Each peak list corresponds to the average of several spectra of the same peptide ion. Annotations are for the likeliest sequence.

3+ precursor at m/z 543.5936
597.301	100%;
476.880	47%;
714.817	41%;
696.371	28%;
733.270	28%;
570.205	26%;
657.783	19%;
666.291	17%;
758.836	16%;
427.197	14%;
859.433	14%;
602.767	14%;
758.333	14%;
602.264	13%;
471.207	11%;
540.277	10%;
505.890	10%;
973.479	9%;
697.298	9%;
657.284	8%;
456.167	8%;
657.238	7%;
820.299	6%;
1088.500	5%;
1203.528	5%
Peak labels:
427.197 y3
540.277 y4
597.301 y5
696.371 y6
859.433 y7
973.479 y8
1088.500 y9
1203.528 y10
602.264 y10(2+)
666.291 y11(2+)
714.817 y12(2+)
476.880 y12(3+)
758.333 y13(2+)
505.890 y13(3+)
657.284 y11-18(2+)
657.783 y11-17(2+)
456.167 PQDN(+0.98) internal
570.205 PQDN(+0.98)N internal
733.270 PQDN(+0.98)NY internal
602.767 y10(2+) M+1
758.836 y13(2+) M+1
Match: ISPQDN(+0.98)NYVGLHDR, probability 80%; else ISPQDNN(+0.98)YVGLHDR, probability 20%
These differ only in where the modification sits.

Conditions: Sample: Zea mays. Acquired with CID fragmentation.